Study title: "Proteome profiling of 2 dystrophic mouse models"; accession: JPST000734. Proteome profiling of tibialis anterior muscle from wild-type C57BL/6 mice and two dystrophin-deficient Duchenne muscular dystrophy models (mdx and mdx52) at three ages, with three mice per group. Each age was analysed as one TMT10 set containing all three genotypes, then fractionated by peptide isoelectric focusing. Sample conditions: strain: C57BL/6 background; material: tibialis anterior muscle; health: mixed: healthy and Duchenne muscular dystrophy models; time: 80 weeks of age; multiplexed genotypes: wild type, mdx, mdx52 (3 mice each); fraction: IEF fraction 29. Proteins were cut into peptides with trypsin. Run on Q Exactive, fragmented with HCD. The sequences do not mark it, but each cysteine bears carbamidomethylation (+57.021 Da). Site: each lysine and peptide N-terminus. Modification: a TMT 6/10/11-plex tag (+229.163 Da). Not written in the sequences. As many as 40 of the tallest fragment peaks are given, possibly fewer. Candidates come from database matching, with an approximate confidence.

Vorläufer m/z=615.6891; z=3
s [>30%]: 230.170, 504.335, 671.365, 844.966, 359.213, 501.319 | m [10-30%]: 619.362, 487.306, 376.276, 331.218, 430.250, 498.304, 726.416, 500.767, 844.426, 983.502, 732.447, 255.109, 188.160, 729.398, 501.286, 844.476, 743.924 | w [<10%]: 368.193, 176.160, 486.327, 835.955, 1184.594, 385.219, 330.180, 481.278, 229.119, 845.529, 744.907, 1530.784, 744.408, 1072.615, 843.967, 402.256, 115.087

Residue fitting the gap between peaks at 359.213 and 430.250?
The residue mass of alanine (A) is 71.037, which matches the gap of 71.037.

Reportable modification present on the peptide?
Modifications to report: none.

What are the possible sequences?
EAADLDRLIDQK
Chance of being right: 0.99

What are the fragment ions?
376.276: y1 +K | 504.335: y2 +Q | 619.362: y3 +D | 732.447: y4 +I | 845.529: y5 +L | 501.319: y6²⁺ +R | 743.924: y11²⁺ | 359.213: b1 +E | 430.250: b2 +A | 501.286: b3 +A | 729.398: b5 +DL | 844.426: b6 +D | 500.767: b7²⁺ +R | 671.365: b10²⁺ +LID | 486.327: y2-H2O | 487.306: y2-NH3 | 983.502: b7-NH3 | 331.218: a1 | 402.256: a2 | 229.119: int. DL | 385.219: int. LDR | 498.304: int. LDRL | 230.170: tag ion